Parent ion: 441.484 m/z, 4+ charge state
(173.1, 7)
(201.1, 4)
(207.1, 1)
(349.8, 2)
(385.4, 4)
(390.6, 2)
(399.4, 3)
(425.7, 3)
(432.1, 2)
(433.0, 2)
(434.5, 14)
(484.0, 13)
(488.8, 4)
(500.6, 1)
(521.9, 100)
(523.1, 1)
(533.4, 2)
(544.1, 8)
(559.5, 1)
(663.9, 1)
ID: SLVHNM[Oxidation]VVGVSEGYKK
Est. probability: 0.90
Modifications: oxidation on M6 | Elemental formula: C77H127N21O24S | Theoretical neutral mass: 1761.9084 Da | Cleavages seen: 4 of 15 | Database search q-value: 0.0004 | Source protein: Large ribosomal subunit protein uL6 (rplF, Q8A491) | Position in protein: 75-90 | Neutral mass: 1761.907 Da
Identified fragments: 173.1 [a2]; 201.1 [b2]; 434.5 [y8++]; 484.0 [y9++]; 488.8 [y13+++]; 521.9 [y14+++]

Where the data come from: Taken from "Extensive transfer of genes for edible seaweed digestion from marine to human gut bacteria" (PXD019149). Species sampled: Bacteroides thetaiotaomicron. Digestion was done with trypsin. MS/MS on LTQ Orbitrap Classic, fragmentation by CID. Fragment tolerance: 0.5 m/z.